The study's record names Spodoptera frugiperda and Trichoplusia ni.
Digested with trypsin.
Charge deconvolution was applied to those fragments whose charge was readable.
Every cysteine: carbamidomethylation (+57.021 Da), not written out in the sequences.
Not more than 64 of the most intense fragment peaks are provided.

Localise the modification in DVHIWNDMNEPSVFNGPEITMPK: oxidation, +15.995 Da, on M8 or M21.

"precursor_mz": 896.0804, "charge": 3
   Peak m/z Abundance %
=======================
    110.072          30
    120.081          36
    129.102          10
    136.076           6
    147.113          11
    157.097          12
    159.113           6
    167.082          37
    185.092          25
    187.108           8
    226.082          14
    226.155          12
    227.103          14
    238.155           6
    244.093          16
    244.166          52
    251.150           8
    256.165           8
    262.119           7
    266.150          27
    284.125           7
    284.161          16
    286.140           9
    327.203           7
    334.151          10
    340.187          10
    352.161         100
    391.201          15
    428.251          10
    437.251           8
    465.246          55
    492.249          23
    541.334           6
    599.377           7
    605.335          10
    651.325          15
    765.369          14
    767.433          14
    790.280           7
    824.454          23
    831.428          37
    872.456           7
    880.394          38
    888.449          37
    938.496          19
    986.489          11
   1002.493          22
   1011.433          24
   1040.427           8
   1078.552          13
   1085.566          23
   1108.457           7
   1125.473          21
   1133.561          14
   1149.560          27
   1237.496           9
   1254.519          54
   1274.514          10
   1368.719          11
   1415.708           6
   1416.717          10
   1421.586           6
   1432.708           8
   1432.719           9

It is M21, and not M8, that fits y7 at 831.428, y8 at 888.449 and b10 at 1254.519. Localized to M21: DVHIWNDMNEPSVFNGPEITM[Oxidation]PK.

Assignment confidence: 85%
Runners-up: DVHLWNDMNEPSVFNGPEITM[Oxidation]PK (confidence 10%)
Peak identities, assuming the first: 147.113 y1 | 244.166 y2 | 391.201 y3 | 492.249 y4 | 605.335 y5 | 831.428 y7 | 888.449 y8 | 1002.493 y9 | 1149.560 y10 | 1432.719 y13 | 352.161 b3 | 465.246 b4 | 651.325 b5 | 765.369 b6 | 880.394 b7 | 1011.433 b8 | 1125.473 b9 | 1254.519 b10 | 129.102 y1-18 | 226.155 y2-18 | 327.203 y3-64 | 428.251 y4-64 | 541.334 y5-64 | 767.433 y7-64 | 824.454 y8-64 | 938.496 y9-64 | 1085.566 y10-64 | 1368.719 y13-64 | 334.151 b3-18 | 1108.457 b9-17 | 1237.496 b10-17 | 1421.586 b12-17 | 187.108 a2 | 437.251 a4 | 157.097 int PS-28 | 167.082 int PS-18 | 185.092 int PS | 226.082 int NE-18 | 227.103 int EP | 244.093 int NE | 251.150 int HI | 262.119 int FN | 266.150 int PSV-18 | 284.125 int GPE | 284.161 int PSV | 340.187 int PEI | 110.072 imm. H | 120.081 imm. F